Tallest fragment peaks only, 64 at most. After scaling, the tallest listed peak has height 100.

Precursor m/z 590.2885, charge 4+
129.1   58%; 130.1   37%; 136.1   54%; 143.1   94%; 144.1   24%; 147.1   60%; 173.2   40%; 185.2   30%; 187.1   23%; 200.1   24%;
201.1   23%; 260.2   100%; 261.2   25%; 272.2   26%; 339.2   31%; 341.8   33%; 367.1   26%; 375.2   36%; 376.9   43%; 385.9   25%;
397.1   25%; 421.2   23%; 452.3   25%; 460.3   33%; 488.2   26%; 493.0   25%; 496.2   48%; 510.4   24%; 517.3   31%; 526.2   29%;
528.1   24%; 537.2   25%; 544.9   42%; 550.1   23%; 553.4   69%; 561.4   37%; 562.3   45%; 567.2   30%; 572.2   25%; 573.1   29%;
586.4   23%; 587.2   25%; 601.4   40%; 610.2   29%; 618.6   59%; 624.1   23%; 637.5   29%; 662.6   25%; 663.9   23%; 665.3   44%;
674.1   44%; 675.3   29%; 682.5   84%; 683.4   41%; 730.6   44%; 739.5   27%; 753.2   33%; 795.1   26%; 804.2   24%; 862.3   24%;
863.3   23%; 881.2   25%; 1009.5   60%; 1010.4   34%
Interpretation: unassigned
Neutral mass: 2357.125 Da

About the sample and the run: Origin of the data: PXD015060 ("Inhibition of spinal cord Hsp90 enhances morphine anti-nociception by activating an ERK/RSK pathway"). Organism(s): Mus musculus. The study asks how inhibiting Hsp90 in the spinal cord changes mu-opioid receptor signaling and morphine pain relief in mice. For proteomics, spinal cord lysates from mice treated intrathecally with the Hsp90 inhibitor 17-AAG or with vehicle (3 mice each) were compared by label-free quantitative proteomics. Source instrument: Orbitrap Fusion Lumos. Expect fragment mass errors of up to 0.5 m/z.